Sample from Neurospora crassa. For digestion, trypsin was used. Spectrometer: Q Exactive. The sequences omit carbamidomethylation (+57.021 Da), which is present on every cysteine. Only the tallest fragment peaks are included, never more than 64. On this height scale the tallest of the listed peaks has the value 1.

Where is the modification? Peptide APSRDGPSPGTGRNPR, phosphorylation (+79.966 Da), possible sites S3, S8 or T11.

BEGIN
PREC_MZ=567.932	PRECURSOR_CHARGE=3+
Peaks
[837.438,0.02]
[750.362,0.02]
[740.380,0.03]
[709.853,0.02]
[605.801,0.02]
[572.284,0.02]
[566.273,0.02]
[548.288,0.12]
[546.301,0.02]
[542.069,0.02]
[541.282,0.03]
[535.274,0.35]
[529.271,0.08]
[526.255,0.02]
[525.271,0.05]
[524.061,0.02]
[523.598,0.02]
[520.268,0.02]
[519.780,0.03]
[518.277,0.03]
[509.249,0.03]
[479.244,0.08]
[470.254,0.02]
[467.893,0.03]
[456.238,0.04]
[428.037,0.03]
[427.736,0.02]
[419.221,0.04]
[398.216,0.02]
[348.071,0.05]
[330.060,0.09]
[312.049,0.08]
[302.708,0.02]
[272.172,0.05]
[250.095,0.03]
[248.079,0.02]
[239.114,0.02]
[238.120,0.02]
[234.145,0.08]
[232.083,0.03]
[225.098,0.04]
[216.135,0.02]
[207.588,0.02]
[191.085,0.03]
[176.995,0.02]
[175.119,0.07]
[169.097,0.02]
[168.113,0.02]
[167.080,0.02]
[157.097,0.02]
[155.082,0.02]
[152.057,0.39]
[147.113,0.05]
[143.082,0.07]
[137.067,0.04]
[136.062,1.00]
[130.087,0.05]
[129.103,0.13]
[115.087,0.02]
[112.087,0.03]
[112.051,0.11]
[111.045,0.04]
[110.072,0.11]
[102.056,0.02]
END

The fragment evidence, y10(2+) at 519.780, y11(2+) at 548.288 and y12(2+) at 605.801, agrees with S3 but not with S8. The fragment evidence, y10(2+) at 519.780, y11(2+) at 548.288 and y12(2+) at 605.801, agrees with S3 but not with T11. The residue carrying it is S3: APS[Phospho]RDGPSPGTGRNPR.

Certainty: 0.99
What each peak is: y1 = 175.119 | y2 = 272.172 | y8(2+) = 427.736 | y10(2+) = 519.780 | y11(2+) = 548.288 | y12(2+) = 605.801 | y13(3+) = 456.238 | b2 = 169.097 | y7-17 = 740.380 | y8-17 = 837.438 | y8-17(2+) = 419.221 | b3-98 = 238.120 | b5-98 = 509.249 | b6-98 = 566.273 | b8-98 = 750.362 | precursor-98(3+) = 535.274 | imm(R-17) = 112.087